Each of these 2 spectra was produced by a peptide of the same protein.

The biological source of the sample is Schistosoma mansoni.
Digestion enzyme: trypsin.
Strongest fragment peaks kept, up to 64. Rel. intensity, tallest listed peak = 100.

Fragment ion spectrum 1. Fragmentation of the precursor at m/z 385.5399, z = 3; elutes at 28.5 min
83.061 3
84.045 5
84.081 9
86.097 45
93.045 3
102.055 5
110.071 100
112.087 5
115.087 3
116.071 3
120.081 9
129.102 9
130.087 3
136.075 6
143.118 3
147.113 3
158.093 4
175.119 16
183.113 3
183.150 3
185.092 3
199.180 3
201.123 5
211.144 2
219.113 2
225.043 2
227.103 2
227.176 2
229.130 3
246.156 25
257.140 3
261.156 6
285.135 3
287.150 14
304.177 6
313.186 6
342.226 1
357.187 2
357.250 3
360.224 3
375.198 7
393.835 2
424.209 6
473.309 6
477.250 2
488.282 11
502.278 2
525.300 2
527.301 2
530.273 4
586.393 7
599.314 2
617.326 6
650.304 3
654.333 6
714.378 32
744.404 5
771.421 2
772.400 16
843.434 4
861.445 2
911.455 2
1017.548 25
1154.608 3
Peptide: HFRPELEAR
Confidence: confident, 99%
Identified fragments: 175.119 y1 | 246.156 y2 | 375.198 y3 | 488.282 y4 | 617.326 y5 | 714.378 y6 | 1017.548 y8 | 285.135 b2 | 158.093 y1-NH3 | 229.130 y2-NH3 | 357.187 y3-H2O | 599.314 y5-H2O | 424.209 b3-NH3 | 650.304 b5-NH3 | 257.140 a2 | 1154.608 precursor | 227.103 int(PE) | 304.177 int(FR) | 530.273 int(FRPE) | 84.045 immonium E-H2O | 86.097 immonium L/I | 102.055 immonium E | 110.071 immonium H | 112.087 immonium R-NH3 | 120.081 immonium F

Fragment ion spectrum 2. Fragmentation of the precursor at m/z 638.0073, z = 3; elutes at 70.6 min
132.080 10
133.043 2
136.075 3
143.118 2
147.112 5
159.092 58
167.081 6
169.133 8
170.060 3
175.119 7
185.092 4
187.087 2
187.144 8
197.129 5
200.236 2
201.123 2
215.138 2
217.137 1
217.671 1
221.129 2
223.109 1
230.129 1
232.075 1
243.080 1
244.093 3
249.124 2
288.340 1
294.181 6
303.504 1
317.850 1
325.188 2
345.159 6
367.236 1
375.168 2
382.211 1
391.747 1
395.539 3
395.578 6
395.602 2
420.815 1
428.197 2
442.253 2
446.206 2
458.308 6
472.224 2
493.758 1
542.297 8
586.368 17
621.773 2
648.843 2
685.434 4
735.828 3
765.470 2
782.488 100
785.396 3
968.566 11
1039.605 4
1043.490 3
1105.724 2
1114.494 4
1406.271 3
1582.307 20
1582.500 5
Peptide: TIC(+57.02)ALADGAAWPVQGLIR
Confidence: confident, 99%
Identified fragments: 175.119 y1 | 458.308 y4 | 586.368 y5 | 685.434 y6 | 782.488 y7 | 391.747 y7 2+ | 968.566 y8 | 1039.605 y9 | 215.138 b2 | 375.168 b3 | 446.206 b4 | 197.129 b2-H2O | 428.197 b4-H2O | 187.144 a2 | 232.075 int(C(+57.02)A) | 244.093 int(ADG) | 325.188 int(PVQ) | 345.159 int(IC(+57.02)A) | 382.211 int(PVQG) | 133.043 immonium C(cam) | 159.092 immonium W

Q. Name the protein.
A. NADH dehydrogenase [ubiquinone] flavoprotein 1, mitochondrial (A0A3Q0KC95).

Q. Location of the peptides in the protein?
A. TICALADGAAWPVQGLIR (429-446), HFRPELEAR (447-455).

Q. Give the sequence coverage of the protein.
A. covered=27; length=475 residues; coverage=6%